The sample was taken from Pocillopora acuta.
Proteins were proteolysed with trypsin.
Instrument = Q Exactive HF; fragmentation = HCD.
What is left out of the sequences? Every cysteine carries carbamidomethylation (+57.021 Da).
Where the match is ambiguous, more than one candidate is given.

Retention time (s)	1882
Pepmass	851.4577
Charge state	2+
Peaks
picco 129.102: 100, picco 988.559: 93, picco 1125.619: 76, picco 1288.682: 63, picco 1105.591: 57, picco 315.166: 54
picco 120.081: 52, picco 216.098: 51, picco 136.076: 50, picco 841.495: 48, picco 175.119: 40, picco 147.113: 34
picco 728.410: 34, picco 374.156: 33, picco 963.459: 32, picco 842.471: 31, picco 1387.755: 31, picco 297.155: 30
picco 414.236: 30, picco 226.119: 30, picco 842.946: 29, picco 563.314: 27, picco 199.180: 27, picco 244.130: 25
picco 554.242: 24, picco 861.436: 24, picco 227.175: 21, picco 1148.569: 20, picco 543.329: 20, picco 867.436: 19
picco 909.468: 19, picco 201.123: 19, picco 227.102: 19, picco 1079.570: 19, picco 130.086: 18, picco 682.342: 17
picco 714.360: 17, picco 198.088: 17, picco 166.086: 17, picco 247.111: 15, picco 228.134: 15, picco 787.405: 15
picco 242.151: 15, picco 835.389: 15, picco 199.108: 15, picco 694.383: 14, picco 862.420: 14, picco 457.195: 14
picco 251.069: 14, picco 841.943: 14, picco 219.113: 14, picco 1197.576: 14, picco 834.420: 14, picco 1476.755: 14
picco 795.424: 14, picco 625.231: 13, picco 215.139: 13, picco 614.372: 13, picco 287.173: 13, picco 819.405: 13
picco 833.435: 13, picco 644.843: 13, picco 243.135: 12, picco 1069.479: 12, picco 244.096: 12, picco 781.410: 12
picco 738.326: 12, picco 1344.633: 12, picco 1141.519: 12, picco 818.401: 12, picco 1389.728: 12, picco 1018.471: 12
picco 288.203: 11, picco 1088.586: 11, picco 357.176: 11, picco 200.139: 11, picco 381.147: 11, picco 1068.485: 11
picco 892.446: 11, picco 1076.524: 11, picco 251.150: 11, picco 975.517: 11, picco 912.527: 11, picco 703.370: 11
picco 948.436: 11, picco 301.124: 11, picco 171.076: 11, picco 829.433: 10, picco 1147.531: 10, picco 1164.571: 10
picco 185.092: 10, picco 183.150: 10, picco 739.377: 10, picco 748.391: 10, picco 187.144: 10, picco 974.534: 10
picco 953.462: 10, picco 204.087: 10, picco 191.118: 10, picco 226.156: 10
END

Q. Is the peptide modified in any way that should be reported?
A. The answer is no.

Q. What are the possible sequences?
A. NTVVYHFLNAPVTAR - 99%

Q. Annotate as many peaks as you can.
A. [(120.081, "Imm-F"), (136.076, "Imm-Y"), (175.119, "y1"), (198.088, "b2-H2O"), (216.098, "b2"), (287.173, "a3"), (297.155, "b3-H2O"), (315.166, "b3"), (414.236, "b4"), (543.329, "y5"), (563.314, "y10^2"), (614.372, "y6"), (644.843, "y11^2"), (694.383, "y12^2"), (714.360, "b6"), (728.410, "y7"), (833.435, "a7"), (841.495, "y8"), (842.946, "precursor-NH3^2"), (861.436, "b7"), (988.559, "y9"), (1125.619, "y10"), (1288.682, "y11"), (1387.755, "y12")]

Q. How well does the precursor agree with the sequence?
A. Error in ppm: +0.6 (calculated m/z 851.4572).

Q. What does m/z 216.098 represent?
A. You are looking at b2 at m/z 216.098, which corresponds to the first 2 residues (NT), charge 1+.

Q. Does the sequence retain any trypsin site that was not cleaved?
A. Zero.

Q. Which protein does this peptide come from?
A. Uncharacterized protein (pdam_00017406, A0A3M6V513, Pocillopora damicornis), residues 1206 to 1220; number of other genes with the same peptide: 1.